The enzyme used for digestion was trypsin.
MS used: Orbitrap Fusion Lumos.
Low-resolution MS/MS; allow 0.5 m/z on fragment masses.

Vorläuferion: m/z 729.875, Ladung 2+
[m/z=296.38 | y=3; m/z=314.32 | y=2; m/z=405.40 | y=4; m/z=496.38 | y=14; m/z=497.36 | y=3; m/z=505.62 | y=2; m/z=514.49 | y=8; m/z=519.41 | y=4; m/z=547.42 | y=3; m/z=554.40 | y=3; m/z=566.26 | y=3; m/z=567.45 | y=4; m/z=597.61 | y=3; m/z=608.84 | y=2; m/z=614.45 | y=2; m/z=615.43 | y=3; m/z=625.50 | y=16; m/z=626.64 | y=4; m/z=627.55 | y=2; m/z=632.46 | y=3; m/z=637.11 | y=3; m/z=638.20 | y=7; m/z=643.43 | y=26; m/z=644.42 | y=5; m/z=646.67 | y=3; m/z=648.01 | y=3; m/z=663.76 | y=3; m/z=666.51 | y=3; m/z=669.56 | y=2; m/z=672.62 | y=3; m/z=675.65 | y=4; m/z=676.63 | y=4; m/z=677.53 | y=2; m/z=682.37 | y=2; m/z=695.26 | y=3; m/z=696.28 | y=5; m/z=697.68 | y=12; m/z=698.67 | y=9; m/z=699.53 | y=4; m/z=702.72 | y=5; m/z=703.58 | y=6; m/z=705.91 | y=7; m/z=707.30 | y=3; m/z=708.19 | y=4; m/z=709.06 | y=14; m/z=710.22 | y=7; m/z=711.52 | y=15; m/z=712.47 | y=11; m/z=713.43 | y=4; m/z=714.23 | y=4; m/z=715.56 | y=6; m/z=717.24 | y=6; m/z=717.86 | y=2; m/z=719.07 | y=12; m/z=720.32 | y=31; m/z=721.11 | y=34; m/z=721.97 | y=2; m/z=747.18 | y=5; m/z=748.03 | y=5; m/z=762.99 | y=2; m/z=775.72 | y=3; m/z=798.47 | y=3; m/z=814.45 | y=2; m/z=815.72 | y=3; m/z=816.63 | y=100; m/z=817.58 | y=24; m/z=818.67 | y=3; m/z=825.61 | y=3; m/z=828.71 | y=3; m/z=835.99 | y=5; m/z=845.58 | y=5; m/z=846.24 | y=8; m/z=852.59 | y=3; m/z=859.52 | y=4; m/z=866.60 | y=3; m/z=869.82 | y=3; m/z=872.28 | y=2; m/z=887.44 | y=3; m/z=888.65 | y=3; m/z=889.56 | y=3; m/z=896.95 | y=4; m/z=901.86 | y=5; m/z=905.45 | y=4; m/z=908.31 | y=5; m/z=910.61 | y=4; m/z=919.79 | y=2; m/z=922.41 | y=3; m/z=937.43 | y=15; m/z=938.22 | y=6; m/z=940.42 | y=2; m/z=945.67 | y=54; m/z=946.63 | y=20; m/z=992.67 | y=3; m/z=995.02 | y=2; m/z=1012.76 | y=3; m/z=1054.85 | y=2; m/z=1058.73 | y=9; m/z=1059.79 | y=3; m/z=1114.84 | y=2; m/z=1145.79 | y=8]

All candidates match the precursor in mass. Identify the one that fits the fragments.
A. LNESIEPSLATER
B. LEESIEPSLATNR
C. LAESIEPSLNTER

LAESIEPSLNTER, listed as C. Matched b and y ions: 3 for A, 3 for B and 14 for C.

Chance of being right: 0.99
Peak labels:
y7 816.63
y8 945.67
p-H2O 2+ 721.11
b6 643.43
y7 13C 817.58
y8 13C 946.63
b6-H2O 625.50
b5-H2O 496.38
y9 1058.73
y10 1145.79
b5 514.49
b6 13C 644.42
y3 405.40
y4 519.41
b6-H2O 13C 626.64
y9 13C 1059.79
b5-H2O 13C 497.36
b3-H2O 296.38
y5 632.46
b3 314.32